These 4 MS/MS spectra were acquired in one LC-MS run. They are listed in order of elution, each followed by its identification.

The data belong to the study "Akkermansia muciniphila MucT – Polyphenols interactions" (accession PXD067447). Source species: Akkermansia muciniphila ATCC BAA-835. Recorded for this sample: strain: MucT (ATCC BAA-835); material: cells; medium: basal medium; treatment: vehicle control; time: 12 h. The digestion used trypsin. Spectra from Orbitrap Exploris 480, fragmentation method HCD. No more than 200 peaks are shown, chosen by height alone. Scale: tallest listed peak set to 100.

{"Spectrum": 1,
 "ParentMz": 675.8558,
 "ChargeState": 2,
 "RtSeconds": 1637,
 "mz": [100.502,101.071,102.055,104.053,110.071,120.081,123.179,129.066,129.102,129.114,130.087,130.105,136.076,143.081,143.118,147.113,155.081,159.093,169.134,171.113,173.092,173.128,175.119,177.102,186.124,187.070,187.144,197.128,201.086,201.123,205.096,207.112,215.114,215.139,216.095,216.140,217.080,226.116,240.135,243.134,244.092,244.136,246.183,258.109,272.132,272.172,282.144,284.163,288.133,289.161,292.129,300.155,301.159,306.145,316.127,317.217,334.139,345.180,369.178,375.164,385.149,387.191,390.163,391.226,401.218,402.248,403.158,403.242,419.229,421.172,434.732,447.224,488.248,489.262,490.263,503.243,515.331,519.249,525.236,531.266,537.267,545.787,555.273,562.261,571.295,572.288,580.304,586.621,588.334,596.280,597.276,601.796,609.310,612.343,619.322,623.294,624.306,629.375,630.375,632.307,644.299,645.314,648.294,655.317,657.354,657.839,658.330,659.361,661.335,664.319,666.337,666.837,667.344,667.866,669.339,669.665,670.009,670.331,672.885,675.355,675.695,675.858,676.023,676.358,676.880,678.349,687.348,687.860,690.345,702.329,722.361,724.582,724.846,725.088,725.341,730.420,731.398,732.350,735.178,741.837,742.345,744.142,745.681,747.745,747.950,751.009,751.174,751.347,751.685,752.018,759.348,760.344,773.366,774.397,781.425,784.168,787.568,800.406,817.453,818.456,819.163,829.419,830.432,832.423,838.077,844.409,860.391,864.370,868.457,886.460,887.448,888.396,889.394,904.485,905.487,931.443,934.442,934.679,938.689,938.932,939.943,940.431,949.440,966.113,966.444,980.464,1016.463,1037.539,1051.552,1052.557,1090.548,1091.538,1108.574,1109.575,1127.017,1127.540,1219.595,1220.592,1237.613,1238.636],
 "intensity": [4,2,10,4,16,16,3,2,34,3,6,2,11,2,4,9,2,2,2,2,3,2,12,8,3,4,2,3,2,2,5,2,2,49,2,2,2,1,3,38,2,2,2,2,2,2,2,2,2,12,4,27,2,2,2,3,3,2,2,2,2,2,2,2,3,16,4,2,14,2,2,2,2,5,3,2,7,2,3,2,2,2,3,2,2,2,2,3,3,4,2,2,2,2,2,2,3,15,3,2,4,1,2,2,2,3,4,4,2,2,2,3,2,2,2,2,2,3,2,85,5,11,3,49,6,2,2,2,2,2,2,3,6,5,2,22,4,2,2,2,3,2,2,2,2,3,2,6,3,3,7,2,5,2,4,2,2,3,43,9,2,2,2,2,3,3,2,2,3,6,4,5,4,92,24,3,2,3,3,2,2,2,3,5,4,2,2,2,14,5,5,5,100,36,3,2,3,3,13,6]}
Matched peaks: 175.119 -> y1, 289.161 -> y2, 402.248 -> y3, 515.331 -> y4, 629.375 -> y5, 730.420 -> y6, 817.453 -> y7, 904.485 -> y8, 1051.552 -> y9, 1108.574 -> y10, 1237.613 -> y11, 243.134 -> b2, 300.155 -> b3, 447.224 -> b4, 272.132 -> y2-NH3, 612.343 -> y5-NH3, 1091.538 -> y10-NH3, 545.787 -> y10-H2O++, 1219.595 -> y11-H2O, 282.144 -> b3-H2O, 931.443 -> b9-H2O, 215.139 -> a2, 419.229 -> a4, 675.858 -> prec++, 177.102 -> internal GF-CO, 187.070 -> internal EG, 205.096 -> internal GF, 292.129 -> internal GFS, 316.127 -> internal EGF-H2O, 334.139 -> internal EGF, 390.163 -> internal SSTN, 421.172 -> internal EGFS, 102.055 -> imm(E), 120.081 -> imm(F), 129.114 -> imm(R), 216.140 -> a2 isotope, 244.136 -> b2 isotope, 301.159 -> b3 isotope, 630.375 -> y5 isotope, 818.456 -> y7 isotope, 905.487 -> y8 isotope, 1052.557 -> y9 isotope, 1109.575 -> y10 isotope, 1220.592 -> y11-H2O isotope
Peptide: LEGFSSTNIINR
Conf.: 0.99
Alternative assignments: nothing close
Monoisotopic mass: 1349.6939 Da; Cleavages seen: 11 of 11; Observed mass: 1349.697 Da

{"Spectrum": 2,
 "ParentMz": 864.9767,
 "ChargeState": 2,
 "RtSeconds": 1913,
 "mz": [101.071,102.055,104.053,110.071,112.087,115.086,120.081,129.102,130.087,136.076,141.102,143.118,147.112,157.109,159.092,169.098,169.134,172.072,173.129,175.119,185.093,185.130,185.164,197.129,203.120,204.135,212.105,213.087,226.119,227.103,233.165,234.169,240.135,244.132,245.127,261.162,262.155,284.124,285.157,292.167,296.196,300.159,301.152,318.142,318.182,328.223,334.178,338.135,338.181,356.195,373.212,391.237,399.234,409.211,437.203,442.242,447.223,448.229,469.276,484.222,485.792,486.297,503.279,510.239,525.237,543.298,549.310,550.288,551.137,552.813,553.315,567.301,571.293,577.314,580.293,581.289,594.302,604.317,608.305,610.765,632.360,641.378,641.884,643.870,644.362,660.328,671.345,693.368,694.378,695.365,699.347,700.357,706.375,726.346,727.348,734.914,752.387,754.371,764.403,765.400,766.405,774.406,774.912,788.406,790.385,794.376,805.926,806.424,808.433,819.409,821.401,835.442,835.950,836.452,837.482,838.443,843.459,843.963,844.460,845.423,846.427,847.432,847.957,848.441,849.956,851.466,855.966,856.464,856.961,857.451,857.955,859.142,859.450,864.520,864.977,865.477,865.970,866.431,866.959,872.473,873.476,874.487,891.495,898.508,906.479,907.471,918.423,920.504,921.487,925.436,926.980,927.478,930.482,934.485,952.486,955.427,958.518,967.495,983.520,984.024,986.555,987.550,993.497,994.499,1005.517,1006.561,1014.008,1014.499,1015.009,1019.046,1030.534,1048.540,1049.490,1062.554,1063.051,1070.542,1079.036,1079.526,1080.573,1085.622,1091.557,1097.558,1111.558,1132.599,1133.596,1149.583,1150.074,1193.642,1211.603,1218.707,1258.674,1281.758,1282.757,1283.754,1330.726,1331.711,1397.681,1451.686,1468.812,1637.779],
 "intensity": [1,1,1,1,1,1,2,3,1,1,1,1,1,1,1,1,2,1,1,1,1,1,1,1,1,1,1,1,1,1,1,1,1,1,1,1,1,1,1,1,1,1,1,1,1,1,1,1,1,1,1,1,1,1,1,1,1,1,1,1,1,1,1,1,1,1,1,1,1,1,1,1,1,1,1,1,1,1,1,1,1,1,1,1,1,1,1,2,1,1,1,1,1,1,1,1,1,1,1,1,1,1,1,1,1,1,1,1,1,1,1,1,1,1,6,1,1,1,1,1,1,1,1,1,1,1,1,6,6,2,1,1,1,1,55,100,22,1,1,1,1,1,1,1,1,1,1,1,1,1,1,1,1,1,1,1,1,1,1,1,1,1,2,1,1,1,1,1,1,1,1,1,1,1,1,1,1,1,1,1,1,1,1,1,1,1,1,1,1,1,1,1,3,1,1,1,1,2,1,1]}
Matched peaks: 175.119 -> y1, 262.155 -> y2, 838.443 -> y7, 967.495 -> y8, 1080.573 -> y9, 1193.642 -> y10, 1330.726 -> y11, 399.234 -> b3, 891.495 -> b7, 503.279 -> b8++, 552.813 -> b9++, 157.109 -> y1-H2O, 245.127 -> y2-NH3, 608.305 -> y5-NH3, 706.375 -> y6-H2O, 821.401 -> y7-NH3, 1062.554 -> y9-H2O, 632.360 -> b5-NH3, 987.550 -> b8-H2O, 643.870 -> b11-H2O++, 644.362 -> b11-NH3++, 855.966 -> prec-H2O++, 856.464 -> prec-NH3++, 864.977 -> prec++, 102.055 -> imm(E), 110.071 -> imm(H), 112.087 -> imm(R-NH3), 136.076 -> imm(Y), 553.315 -> b9++ isotope, 856.961 -> prec-NH3++ isotope, 865.477 -> prec++ isotope
Peptide: RLEHLIENVLSYSR
Conf.: 0.99
Alternative assignments: nothing close
Monoisotopic mass: 1727.9319 Da; Cleavages seen: 9 of 13; Observed mass: 1727.939 Da

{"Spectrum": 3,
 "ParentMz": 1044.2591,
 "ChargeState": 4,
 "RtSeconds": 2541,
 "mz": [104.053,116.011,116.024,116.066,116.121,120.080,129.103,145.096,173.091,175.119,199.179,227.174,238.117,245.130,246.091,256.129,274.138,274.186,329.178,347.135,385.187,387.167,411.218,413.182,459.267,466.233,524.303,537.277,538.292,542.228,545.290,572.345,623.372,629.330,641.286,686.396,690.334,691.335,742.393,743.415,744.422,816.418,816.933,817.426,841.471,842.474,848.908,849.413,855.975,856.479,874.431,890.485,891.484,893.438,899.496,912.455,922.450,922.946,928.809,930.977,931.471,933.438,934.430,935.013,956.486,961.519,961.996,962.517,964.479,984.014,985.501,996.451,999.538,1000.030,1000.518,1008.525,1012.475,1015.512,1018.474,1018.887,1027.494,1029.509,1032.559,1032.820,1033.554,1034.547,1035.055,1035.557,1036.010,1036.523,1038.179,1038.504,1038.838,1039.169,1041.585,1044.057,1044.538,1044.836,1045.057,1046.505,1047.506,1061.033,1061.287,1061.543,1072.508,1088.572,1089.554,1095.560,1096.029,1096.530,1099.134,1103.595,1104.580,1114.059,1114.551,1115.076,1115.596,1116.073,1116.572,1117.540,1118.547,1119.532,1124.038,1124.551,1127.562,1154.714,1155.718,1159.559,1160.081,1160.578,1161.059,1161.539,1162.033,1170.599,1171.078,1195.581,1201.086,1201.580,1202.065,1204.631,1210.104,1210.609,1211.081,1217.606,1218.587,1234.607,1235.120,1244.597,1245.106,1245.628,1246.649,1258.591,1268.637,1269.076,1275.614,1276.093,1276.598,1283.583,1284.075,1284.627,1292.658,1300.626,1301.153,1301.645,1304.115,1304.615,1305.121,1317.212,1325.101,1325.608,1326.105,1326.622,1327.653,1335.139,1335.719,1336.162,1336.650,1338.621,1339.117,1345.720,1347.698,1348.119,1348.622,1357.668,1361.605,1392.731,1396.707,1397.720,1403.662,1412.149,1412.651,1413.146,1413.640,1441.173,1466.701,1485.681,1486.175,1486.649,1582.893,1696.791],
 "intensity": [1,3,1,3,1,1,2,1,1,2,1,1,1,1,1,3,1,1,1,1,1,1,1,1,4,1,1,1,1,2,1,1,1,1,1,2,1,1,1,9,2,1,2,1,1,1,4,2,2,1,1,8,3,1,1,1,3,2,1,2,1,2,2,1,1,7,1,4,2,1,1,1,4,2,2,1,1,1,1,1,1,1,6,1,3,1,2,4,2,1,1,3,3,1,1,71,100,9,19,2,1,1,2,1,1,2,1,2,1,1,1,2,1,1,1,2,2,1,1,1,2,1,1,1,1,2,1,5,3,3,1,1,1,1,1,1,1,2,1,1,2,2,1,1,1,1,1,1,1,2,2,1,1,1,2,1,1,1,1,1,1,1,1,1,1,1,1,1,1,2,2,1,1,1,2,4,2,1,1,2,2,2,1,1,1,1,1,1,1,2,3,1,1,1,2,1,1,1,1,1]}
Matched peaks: 175.119 -> y1, 274.186 -> y2, 459.267 -> y4, 572.345 -> y5, 686.396 -> y6, 743.415 -> y7, 890.485 -> y8, 961.519 -> y9, 1032.559 -> y10, 1103.595 -> y11, 1204.631 -> y12, 1202.065 -> y24++, 173.091 -> b2, 274.138 -> b3, 1347.698 -> b12, 964.479 -> b17++, 1095.560 -> b19++, 1124.038 -> b20++, 1159.559 -> b21++, 1210.104 -> b22++, 1275.614 -> b23++, 1304.115 -> b24++, 1412.149 -> b26++, 1485.681 -> b27++, 1015.512 -> y10-NH3, 256.129 -> b3-H2O, 387.167 -> b4-H2O, 1201.086 -> b22-H2O++, 1201.580 -> b22-NH3++, 1338.621 -> b25-H2O++, 1403.662 -> b26-NH3++, 145.096 -> a2, 104.053 -> imm(M), 120.080 -> imm(F), 744.422 -> y7 isotope, 891.484 -> y8 isotope, 962.517 -> y9 isotope, 1033.554 -> y10 isotope, 1210.609 -> b22++ isotope, 1304.615 -> b24++ isotope, 1305.121 -> b24++ 2nd isotope, 1339.117 -> b25-H2O++ isotope, 1412.651 -> b26++ isotope, 1413.146 -> b26++ 2nd isotope, 1413.640 -> b26++ 3rd isotope, 1486.175 -> b27++ isotope
Peptide: ATTMPLVFQSRDWTHGVYVGATMGSEM[+15.9949]TAAAFGNIGQVR
Conf.: 0.95
Alternative assignments: nothing close
Monoisotopic mass: 4172.9870 Da; Cleavages seen: 23 of 38; Observed mass: 4173.007 Da

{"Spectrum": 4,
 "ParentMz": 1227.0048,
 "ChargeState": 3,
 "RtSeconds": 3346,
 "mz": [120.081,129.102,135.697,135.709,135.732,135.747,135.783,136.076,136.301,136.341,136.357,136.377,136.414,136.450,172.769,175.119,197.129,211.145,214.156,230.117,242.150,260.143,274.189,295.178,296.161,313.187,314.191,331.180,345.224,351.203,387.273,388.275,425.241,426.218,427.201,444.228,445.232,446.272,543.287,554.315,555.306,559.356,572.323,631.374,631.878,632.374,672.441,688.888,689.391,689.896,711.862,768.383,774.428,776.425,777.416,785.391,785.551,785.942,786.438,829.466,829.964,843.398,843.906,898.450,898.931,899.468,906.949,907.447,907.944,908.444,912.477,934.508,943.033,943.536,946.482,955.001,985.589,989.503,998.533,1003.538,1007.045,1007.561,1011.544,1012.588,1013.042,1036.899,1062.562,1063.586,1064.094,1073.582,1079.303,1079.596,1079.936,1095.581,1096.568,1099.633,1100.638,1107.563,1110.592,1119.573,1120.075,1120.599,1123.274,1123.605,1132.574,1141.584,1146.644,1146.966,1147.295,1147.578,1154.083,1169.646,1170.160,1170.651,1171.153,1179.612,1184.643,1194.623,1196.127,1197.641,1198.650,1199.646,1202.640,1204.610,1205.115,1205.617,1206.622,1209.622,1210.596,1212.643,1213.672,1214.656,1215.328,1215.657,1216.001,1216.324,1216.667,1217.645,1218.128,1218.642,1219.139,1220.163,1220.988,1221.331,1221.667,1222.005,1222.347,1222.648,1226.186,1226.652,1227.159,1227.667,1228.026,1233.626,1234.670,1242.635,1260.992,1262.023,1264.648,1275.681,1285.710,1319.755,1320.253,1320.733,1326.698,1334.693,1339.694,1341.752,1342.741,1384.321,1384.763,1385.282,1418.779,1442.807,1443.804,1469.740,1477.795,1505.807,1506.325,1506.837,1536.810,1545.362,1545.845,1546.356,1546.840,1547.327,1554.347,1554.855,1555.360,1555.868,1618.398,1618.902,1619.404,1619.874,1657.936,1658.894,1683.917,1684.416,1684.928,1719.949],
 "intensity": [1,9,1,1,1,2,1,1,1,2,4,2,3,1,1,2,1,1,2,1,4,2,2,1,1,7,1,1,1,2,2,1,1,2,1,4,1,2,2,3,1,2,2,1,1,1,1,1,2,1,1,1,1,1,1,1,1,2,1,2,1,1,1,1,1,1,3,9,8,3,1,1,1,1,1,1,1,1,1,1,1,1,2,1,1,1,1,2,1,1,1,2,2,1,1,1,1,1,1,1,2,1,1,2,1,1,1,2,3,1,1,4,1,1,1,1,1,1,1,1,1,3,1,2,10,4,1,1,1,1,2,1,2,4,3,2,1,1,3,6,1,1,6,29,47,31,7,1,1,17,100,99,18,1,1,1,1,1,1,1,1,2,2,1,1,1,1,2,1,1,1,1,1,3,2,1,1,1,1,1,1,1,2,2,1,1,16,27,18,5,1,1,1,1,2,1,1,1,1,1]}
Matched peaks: 175.119 -> y1, 345.224 -> y3, 446.272 -> y4, 559.356 -> y5, 672.441 -> y6, 985.589 -> y9, 1099.633 -> y10, 1213.672 -> y11, 1341.752 -> y12, 1442.807 -> y13, 785.942 -> y14++, 1657.936 -> y15, 829.466 -> y15++, 943.033 -> y17++, 1007.045 -> y18++, 1063.586 -> y19++, 1319.755 -> y24++, 1505.807 -> y27++, 1554.347 -> y28++, 1618.398 -> y29++, 1683.917 -> y30++, 242.150 -> b2, 313.187 -> b3, 444.228 -> b4, 572.323 -> b5, 912.477 -> b8, 1339.694 -> b12, 777.416 -> b14++, 955.001 -> b17++, 1011.544 -> b18++, 1169.646 -> b21++, 934.508 -> y17-NH3++, 998.533 -> y18-NH3++, 1545.362 -> y28-H2O++, 1545.845 -> y28-NH3++, 295.178 -> b3-H2O, 296.161 -> b3-NH3, 426.218 -> b4-H2O, 427.201 -> b4-NH3, 554.315 -> b5-H2O, 555.306 -> b5-NH3, 711.862 -> b13-H2O++, 1536.810 -> b14-NH3, 946.482 -> b17-NH3++, 1110.592 -> b20-NH3++, 1658.894 -> b30-H2O++, 214.156 -> a2, 1220.988 -> prec-H2O+++, 1221.331 -> prec-NH3+++, 260.143 -> internal MK, 331.180 -> internal AMK, 314.191 -> b3 isotope, 445.232 -> b4 isotope, 786.438 -> y14++ isotope, 829.964 -> y15++ isotope, 943.536 -> y17++ isotope, 1064.094 -> y19++ isotope, 1100.638 -> y10 isotope, 1221.667 -> prec-NH3+++ isotope, 1222.005 -> prec-NH3+++ 2nd isotope, 1222.347 -> prec-NH3+++ 3rd isotope, 1320.253 -> y24++ isotope, 1443.804 -> y13 isotope, 1546.356 -> y28-NH3++ isotope, 1554.855 -> y28++ isotope, 1555.360 -> y28++ 2nd isotope, 1555.868 -> y28++ 3rd isotope, 1618.902 -> y29++ isotope, 1619.404 -> y29++ 2nd isotope, 1684.416 -> y30++ isotope, 1684.928 -> y30++ 2nd isotope
Peptide: QLAMKPGWEGLQTLLQNISKTQNNAELLLTGLR
Conf.: 0.99
Alternative assignments: nothing close
Monoisotopic mass: 3677.9927 Da; Cleavages seen: 24 of 32; Observed mass: 3677.993 Da